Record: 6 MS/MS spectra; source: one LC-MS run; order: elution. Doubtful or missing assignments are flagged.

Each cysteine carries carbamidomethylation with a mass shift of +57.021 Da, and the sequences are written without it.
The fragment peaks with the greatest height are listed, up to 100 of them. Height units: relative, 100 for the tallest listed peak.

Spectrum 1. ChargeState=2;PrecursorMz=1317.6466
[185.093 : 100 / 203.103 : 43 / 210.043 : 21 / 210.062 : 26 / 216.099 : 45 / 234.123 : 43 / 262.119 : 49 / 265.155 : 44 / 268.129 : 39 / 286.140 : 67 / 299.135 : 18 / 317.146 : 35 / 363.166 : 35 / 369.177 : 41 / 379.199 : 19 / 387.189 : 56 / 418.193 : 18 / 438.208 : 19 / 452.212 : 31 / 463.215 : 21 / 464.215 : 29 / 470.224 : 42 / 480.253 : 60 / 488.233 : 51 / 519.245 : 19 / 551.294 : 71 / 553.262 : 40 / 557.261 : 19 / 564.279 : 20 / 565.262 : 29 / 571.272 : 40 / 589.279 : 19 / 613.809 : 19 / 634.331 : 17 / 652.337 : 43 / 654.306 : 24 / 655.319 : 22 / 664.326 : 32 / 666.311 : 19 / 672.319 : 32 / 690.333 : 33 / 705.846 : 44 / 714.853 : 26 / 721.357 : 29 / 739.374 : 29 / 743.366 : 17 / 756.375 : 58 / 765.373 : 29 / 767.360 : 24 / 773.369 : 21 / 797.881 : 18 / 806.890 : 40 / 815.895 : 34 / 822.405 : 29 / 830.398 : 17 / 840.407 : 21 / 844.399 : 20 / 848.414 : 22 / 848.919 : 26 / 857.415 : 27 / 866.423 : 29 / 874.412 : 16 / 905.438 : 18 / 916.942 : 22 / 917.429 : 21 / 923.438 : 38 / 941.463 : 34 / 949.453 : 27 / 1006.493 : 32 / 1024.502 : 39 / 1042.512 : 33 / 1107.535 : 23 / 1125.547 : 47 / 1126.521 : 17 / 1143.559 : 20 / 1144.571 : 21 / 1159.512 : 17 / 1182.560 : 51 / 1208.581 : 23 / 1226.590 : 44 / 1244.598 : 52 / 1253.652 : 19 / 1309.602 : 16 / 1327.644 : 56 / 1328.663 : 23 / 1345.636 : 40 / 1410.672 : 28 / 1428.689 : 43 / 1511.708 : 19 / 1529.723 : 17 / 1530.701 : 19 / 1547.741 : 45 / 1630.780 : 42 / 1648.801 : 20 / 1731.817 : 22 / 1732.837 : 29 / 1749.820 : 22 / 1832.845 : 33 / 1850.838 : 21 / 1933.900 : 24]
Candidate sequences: {"ITGAHATSTTTTTTTTTTTTTTTNFV at M+1": 0.99}
Peak identities: {"265.155": "y2", "299.135": "TTN-H2O internal", "317.146": "TTN internal", "363.166": "TNF internal", "379.199": "y3", "418.193": "TTTN internal", "463.215": "y4-NH3", "464.215": "TTNF internal", "480.253": "b5", "551.294": "b6", "613.809": "b13-H2O++", "634.331": "b7-H2O", "652.337": "b7", "664.326": "y6-H2O", "714.853": "b15-H2O++", "721.357": "b8-H2O", "739.374": "b8", "765.373": "y7-H2O", "815.895": "b17-H2O++", "822.405": "b9-H2O", "840.407": "b9", "866.423": "y8-H2O", "916.942": "b19-H2O++", "923.438": "b10-H2O", "941.463": "b10", "1024.502": "b11-H2O", "1042.512": "b11", "1125.547": "b12-H2O", "1143.559": "b12", "1144.571": "b12 13C", "1226.590": "b13-H2O", "1244.598": "b13", "1327.644": "b14-H2O", "1345.636": "b14", "1428.689": "b15-H2O", "1529.723": "b16-H2O", "1547.741": "b16", "1630.780": "b17-H2O", "1648.801": "b17", "1731.817": "b18-H2O", "1749.820": "b18", "1832.845": "b19-H2O", "1933.900": "b20-H2O"}

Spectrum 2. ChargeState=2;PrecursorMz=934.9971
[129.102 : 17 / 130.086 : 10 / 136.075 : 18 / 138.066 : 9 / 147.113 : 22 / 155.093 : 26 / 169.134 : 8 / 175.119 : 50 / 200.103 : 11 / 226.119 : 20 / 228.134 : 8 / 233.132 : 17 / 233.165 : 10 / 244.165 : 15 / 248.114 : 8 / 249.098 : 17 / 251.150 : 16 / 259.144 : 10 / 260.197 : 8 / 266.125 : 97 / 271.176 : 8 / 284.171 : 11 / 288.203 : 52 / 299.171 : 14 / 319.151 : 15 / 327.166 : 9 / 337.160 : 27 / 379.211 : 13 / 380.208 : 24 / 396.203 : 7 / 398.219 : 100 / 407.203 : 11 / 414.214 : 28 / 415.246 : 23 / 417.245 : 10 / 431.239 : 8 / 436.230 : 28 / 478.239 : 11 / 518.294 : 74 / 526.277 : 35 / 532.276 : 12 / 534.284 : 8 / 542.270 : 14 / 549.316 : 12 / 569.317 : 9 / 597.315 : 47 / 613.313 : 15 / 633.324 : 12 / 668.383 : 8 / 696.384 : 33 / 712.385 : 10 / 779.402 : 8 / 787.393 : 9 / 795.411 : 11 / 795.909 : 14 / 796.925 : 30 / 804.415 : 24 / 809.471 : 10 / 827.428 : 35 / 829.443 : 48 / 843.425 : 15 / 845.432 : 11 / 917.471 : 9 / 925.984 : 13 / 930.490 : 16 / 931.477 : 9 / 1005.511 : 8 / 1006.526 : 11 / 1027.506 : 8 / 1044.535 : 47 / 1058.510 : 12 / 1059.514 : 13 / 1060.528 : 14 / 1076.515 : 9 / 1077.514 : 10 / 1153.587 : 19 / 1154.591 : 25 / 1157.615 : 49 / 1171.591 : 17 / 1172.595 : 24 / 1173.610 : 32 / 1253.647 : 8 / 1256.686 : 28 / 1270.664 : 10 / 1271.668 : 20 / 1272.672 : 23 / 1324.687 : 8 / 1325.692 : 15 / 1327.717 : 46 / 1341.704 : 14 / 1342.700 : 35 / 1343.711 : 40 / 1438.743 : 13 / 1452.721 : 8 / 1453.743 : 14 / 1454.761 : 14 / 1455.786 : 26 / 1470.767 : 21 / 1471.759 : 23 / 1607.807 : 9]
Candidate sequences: no confident match

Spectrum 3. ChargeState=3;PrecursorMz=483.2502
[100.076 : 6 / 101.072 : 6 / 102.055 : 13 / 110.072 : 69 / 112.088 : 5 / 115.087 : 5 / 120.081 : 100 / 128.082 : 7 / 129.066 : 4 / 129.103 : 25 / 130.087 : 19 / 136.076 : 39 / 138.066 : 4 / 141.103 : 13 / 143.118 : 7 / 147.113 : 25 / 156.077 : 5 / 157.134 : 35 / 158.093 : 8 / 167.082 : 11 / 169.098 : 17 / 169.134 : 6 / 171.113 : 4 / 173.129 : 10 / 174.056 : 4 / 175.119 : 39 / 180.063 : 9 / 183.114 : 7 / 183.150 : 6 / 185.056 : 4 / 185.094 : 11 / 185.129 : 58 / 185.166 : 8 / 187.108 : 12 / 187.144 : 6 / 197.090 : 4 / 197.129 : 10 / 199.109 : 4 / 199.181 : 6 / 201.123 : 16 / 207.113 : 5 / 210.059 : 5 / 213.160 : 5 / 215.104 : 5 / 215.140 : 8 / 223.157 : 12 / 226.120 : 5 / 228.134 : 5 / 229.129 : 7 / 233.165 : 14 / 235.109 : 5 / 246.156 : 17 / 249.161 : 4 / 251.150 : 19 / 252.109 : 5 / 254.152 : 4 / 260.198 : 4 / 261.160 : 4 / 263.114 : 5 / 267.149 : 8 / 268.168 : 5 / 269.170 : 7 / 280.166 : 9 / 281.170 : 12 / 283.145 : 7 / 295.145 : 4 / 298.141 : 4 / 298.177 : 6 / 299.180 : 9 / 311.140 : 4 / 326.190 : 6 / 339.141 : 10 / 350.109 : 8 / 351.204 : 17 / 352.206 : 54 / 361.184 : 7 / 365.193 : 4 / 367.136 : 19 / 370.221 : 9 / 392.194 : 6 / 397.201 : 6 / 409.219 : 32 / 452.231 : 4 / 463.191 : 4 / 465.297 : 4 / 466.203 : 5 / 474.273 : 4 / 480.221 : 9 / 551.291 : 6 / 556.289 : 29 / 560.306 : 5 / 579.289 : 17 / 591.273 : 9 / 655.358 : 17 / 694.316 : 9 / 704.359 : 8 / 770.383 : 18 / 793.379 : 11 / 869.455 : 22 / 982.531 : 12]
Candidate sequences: {"VN[+0.9840]NHLVDVFYAR": 0.75, "VNN[+0.9840]HLVDVFYAR": 0.20}
The site of the modification is ambiguous.
Peak identities (first sequence): {"110.072": "immonium H", "112.088": "immonium R-NH3", "120.081": "immonium F", "136.076": "immonium Y", "158.093": "y1-NH3", "175.119": "y1", "187.108": "a2", "197.090": "b2-H2O", "215.104": "b2", "229.129": "y2-NH3", "246.156": "y2", "311.140": "b3-H2O", "365.193": "NHL internal", "367.136": "N[+0.9840]NH internal", "392.194": "y3-NH3", "397.201": "b7++", "409.219": "y3", "466.203": "b4", "480.221": "N[+0.9840]NHL internal", "551.291": "y9-H2O++", "556.289": "y4", "560.306": "y9++", "579.289": "b5", "655.358": "y5", "770.383": "y6", "793.379": "b7", "869.455": "y7", "982.531": "y8"}

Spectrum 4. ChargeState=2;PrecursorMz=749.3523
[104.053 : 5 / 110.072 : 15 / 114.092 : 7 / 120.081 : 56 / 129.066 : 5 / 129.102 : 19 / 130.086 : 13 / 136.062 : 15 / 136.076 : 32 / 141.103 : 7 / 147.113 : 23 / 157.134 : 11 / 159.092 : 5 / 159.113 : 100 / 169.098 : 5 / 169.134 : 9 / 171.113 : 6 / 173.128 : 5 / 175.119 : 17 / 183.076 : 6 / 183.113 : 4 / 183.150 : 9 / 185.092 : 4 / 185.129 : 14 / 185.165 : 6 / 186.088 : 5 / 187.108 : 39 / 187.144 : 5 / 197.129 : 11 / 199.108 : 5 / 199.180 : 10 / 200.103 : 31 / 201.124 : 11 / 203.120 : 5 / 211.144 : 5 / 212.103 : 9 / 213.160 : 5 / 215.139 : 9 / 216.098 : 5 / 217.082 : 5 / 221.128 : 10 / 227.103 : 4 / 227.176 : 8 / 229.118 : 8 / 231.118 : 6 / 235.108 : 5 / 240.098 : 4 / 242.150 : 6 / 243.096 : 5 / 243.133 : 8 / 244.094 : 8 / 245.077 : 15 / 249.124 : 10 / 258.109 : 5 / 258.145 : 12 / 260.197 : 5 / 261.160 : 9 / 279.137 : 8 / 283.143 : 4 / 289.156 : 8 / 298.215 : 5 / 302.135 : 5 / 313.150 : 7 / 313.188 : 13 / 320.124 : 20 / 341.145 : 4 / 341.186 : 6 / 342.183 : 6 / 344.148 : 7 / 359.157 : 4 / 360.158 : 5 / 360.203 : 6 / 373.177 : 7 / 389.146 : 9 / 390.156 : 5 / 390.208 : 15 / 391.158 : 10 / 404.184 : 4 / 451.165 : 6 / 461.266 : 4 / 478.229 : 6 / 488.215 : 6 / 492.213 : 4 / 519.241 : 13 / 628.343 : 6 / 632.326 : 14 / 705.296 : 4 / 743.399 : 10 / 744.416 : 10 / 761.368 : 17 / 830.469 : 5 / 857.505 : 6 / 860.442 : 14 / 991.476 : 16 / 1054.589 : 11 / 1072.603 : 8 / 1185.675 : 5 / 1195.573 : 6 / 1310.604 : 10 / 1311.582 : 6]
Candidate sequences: {"SVDGFMVELENEK at M+1": 0.99}
Peak identities: {"104.053": "immonium M", "120.081": "immonium F", "129.102": "y1-H2O", "130.086": "y1-NH3", "147.113": "y1", "159.113": "a2", "169.098": "b2-H2O", "187.108": "b2", "258.145": "y2-H2O", "302.135": "b3", "320.124": "DGF internal", "341.145": "b4-H2O", "359.157": "b4", "360.158": "MVE internal", "451.165": "DGFM internal", "488.215": "b5-H2O", "519.241": "y4", "632.326": "y5", "761.368": "y6", "860.442": "y7", "991.476": "y8", "1195.573": "y10", "1310.604": "y11"}

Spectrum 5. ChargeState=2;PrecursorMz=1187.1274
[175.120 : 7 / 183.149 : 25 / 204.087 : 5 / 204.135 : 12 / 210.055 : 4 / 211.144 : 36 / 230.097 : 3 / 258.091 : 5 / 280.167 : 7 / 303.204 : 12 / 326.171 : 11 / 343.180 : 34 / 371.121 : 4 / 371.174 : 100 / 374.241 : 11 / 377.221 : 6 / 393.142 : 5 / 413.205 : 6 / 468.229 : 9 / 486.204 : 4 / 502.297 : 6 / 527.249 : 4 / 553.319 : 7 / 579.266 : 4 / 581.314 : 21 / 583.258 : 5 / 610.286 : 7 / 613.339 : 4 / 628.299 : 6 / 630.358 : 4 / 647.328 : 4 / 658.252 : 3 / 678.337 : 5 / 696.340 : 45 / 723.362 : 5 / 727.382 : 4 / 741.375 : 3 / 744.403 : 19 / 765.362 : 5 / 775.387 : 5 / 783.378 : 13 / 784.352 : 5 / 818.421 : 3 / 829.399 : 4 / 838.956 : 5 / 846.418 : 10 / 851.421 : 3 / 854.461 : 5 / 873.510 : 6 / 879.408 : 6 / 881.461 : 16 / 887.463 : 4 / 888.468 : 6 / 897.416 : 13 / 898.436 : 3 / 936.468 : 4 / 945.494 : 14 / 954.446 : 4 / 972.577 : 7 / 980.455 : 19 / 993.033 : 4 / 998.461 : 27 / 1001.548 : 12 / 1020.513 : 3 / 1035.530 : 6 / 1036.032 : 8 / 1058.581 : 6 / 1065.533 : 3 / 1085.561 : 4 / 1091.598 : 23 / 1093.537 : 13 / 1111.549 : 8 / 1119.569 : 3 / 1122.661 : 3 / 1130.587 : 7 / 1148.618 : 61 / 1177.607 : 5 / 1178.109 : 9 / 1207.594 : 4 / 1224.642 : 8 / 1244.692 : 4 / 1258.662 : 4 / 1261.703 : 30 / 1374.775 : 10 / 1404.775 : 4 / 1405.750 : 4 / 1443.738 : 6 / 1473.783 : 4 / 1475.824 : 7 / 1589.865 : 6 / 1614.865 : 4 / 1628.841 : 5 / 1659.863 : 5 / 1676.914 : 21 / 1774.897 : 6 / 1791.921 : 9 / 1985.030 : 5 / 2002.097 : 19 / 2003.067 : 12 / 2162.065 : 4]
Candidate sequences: unidentified

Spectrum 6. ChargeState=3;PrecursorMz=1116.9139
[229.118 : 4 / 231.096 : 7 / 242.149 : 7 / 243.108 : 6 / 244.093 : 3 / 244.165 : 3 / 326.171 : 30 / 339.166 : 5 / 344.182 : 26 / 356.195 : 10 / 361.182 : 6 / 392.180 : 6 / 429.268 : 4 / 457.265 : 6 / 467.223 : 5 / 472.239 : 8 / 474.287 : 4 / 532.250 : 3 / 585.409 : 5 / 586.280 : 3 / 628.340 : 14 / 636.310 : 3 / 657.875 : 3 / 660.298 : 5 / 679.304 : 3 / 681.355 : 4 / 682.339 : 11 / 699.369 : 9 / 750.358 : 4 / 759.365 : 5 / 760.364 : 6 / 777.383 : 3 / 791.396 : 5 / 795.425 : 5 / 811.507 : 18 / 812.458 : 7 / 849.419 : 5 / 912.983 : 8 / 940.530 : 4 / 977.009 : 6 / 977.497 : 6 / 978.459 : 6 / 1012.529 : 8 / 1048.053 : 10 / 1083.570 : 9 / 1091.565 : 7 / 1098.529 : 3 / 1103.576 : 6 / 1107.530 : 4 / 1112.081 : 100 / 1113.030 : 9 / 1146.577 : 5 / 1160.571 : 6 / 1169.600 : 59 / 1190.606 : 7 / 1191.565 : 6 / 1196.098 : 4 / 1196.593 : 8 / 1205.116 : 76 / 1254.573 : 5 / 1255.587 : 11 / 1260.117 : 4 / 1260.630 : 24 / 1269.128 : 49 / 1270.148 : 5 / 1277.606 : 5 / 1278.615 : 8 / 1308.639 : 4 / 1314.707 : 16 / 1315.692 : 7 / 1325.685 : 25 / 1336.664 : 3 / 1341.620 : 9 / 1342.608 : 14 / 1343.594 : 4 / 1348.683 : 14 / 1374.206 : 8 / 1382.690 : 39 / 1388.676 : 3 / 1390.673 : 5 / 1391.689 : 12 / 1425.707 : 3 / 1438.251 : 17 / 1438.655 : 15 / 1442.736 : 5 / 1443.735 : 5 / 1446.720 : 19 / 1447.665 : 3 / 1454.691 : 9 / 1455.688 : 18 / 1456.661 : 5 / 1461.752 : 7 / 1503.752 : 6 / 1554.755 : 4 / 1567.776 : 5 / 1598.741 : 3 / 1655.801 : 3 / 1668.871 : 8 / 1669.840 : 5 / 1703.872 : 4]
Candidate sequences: {"ITEIQNLQAN[+0.9840]GAAAQRPEQPNYEPELLALR": 0.99}
Peak identities: {"231.096": "TE internal", "242.149": "IQ internal", "243.108": "QN internal", "244.093": "AN[+0.9840]G internal", "326.171": "b3-H2O", "344.182": "b3", "356.195": "IQN internal", "429.268": "a4", "457.265": "b4", "472.239": "TEIQ internal", "585.409": "y5", "681.355": "b6-H2O", "682.339": "b6-NH3", "699.369": "b6", "795.425": "b7-NH3", "811.507": "y7", "812.458": "b7", "912.983": "y15++", "940.530": "y8", "977.009": "y16++", "1012.529": "y17++", "1048.053": "y18++", "1083.570": "y19++", "1103.576": "y20-NH3++", "1112.081": "y20++", "1160.571": "y21-H2O++", "1169.600": "y21++", "1196.098": "b22-H2O++", "1196.593": "b22-NH3++", "1205.116": "b22++", "1260.117": "y23-H2O++", "1260.630": "b23-H2O++", "1269.128": "y23++", "1308.639": "b13-NH3", "1314.707": "y11", "1325.685": "b13", "1374.206": "y25-NH3++", "1382.690": "y25++", "1442.736": "y12", "1443.735": "y12 13C", "1446.720": "y26++", "1554.755": "y13-NH3", "1567.776": "y28++", "1668.871": "y14"}

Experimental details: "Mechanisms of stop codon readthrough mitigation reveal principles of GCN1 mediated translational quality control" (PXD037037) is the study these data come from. The study covers Caenorhabditis elegans and Homo sapiens. Protease used: trypsin. These are HCD spectra acquired on Q Exactive HF.